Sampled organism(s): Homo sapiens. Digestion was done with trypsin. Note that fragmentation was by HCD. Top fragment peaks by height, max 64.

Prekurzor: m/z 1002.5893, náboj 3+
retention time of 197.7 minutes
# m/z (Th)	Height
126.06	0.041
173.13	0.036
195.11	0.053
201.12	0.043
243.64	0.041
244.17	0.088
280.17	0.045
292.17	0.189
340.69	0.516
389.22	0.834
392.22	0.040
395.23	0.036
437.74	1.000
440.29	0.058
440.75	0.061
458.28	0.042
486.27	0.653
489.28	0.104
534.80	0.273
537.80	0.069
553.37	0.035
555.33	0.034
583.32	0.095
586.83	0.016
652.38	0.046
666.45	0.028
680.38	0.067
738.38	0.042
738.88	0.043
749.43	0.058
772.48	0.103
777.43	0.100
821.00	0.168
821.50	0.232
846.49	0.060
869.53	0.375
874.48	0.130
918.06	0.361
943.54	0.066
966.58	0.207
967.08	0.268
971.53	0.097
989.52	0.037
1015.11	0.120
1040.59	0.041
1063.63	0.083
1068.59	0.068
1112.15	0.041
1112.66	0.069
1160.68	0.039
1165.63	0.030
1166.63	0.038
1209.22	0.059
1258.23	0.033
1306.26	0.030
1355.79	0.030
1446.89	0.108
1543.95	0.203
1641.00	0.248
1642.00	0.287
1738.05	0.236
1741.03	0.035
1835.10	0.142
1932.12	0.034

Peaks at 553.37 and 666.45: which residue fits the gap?
Here the gap is 113.08, a match for leucine or isoleucine (L/I) with its residue mass of 113.08.

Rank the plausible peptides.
{"VTPPPPPPPPPPPPPPPQSLELLLLPVPK": "99%"}

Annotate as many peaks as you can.
173.13 (a2); 201.12 (b2); 244.17 (y2); 280.17 (b3-H2O); 292.17 (int PPP); 389.22 (int PPPP); 395.23 (b4); 440.29 (y4); 486.27 (int PPPPP); 553.37 (y5); 583.32 (int PPPPPP); 666.45 (y6); 772.48 (y14++); 821.00 (y15++); 821.50 (y15++ isotope); 869.53 (y16++); 918.06 (y17++); 966.58 (y18++); 967.08 (y18++ isotope); 1015.11 (y19++); 1063.63 (y20++); 1112.15 (y21++); 1112.66 (y21++ isotope); 1160.68 (y22++); 1209.22 (y23++); 1306.26 (y25++); 1446.89 (y13); 1543.95 (y14); 1641.00 (y15); 1642.00 (y15 isotope); 1738.05 (y16); 1835.10 (y17)

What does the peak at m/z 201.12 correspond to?
That peak, m/z 201.12, is b2: the first 2 residues (VT), charge 1+.

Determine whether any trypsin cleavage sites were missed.
There are none.

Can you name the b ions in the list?
b2 and b4.